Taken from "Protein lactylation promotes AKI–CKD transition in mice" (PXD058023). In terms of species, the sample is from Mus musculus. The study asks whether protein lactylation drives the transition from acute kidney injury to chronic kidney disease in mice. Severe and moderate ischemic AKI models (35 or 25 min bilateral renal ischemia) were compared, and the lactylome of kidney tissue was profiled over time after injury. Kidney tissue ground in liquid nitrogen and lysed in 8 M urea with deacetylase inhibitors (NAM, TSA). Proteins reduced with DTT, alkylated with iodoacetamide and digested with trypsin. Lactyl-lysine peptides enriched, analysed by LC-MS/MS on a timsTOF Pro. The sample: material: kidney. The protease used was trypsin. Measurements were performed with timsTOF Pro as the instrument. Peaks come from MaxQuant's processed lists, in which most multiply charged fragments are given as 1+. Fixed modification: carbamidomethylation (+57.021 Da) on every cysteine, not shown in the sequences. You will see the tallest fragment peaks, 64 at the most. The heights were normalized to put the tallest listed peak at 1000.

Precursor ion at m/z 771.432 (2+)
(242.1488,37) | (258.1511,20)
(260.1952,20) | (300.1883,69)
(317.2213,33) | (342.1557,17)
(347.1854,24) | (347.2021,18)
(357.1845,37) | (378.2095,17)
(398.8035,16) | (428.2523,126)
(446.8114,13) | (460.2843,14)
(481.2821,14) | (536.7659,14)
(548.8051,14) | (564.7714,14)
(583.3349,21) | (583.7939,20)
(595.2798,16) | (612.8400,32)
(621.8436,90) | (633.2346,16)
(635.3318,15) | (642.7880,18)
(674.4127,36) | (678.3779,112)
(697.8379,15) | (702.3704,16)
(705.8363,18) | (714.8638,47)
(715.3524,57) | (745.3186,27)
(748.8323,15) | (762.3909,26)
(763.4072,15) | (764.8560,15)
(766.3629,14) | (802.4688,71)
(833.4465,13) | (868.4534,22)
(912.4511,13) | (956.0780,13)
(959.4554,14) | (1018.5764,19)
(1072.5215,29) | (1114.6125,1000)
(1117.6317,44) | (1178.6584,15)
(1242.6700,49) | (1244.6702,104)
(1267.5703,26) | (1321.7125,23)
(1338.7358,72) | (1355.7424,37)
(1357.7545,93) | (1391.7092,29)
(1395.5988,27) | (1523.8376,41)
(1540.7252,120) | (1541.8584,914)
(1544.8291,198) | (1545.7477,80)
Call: SVLQPSQQK[hydroxyisobutyryl]LAEK
Match probability: 0.75
Could also be: SVLQPSQQKLAEK[hydroxyisobutyryl], probability 0.10
The fragments leave the site open.
Observed mass: 1540.849 Da
Peak identities, assuming the first:
460.2843 → y4
674.4127 → y5
802.4688 → y6
1114.6125 → y9
1242.6700 → y10
621.8436 → y10 2+
1355.7424 → y11
678.3779 → y11 2+
300.1883 → b3
428.2523 → b4
868.4534 → b8
548.8051 → y9-H2O 2+
612.8400 → y10-H2O 2+
1338.7358 → y11-NH3
1178.6584 → b10-NH3
1541.8584 → precursor
242.1488 → internal LQ